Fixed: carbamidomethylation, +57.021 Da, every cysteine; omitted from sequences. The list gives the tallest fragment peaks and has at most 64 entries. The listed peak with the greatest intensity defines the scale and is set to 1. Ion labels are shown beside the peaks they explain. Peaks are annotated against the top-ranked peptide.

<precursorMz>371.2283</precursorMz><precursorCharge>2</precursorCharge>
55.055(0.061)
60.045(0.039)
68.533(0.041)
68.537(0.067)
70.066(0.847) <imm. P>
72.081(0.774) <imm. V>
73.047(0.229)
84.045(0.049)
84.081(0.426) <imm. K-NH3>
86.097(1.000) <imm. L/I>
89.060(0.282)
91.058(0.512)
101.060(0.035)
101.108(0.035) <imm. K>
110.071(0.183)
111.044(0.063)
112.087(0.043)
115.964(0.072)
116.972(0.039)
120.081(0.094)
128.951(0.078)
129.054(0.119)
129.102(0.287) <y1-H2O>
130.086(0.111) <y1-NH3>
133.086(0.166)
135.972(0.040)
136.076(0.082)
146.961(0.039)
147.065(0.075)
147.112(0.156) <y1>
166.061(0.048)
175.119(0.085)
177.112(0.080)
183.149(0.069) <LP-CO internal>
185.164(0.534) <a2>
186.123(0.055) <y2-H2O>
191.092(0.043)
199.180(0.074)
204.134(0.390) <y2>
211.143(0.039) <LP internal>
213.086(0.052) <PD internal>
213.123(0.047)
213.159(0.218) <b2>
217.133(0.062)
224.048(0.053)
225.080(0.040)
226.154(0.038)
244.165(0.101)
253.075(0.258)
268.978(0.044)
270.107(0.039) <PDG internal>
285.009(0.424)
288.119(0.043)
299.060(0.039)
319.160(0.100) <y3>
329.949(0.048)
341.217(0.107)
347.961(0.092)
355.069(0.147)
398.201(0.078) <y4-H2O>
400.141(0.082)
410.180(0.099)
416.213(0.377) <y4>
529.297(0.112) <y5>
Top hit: VLLPDGK - almost certain, 98%
Modifications: none
Molecular formula: C34H60N8O10
Backbone bonds with an ion: 5 of 6
Measured neutral mass: 740.442 Da
Order taken from the database: V1-L2

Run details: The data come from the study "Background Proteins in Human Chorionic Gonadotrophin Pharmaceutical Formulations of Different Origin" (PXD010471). The specimen is from Homo sapiens. The peptides come from proteins digested with trypsin. Acquisition details: instrument Q Exactive, fragmentation HCD.